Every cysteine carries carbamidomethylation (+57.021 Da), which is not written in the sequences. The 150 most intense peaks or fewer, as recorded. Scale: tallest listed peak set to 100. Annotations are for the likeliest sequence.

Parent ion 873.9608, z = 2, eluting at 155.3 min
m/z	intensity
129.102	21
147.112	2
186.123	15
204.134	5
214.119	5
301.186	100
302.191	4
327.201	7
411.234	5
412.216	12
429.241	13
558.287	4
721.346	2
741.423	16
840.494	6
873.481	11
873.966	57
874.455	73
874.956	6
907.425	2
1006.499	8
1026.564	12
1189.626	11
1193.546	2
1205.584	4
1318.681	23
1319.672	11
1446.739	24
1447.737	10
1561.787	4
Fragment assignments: 147.112 [y1+]; 204.134 [y2+]; 301.186 [y3+]; 741.423 [y7+]; 840.494 [y8+]; 1026.564 [y9+]; 1189.626 [y10+]; 1561.787 [y14+]; 186.123 [b2+]; 429.241 [b5+]; 558.287 [b6+]; 721.346 [b7+]; 907.425 [b8+]; 1006.499 [b9+]; 1205.584 [b11+]; 1318.681 [b12+]; 1446.739 [b13+]; 129.102 [y1-H2O+]; 411.234 [b5-H2O+]; 412.216 [b5-NH3+]; 302.191 [y3+ 13C]; 1447.737 [b13+ 13C]
Peptide candidates:
  GKGSVEYWVAQIQPGK | 99%
Chemical formula: C80H123N21O23 | Backbone bonds with an ion: 11 of 15 | Protein's organism: Pseudomonas putida | Measured neutral mass: 1745.907 Da | Order taken from the database: G1-K2, G3-V5, A10-Q11

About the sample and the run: Species: Pseudomonas putida KT2440. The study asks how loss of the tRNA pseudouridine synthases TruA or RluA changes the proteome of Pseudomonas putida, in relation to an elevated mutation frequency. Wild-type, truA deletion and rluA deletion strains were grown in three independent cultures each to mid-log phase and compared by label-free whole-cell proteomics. The sample: strain: PaW85 (KT2440 isogenic); material: whole cells; genotype: rluA deletion; medium: M9 glucose + casamino acids; time: mid-log phase. The digesting enzyme was trypsin. The data come from LTQ Orbitrap XL.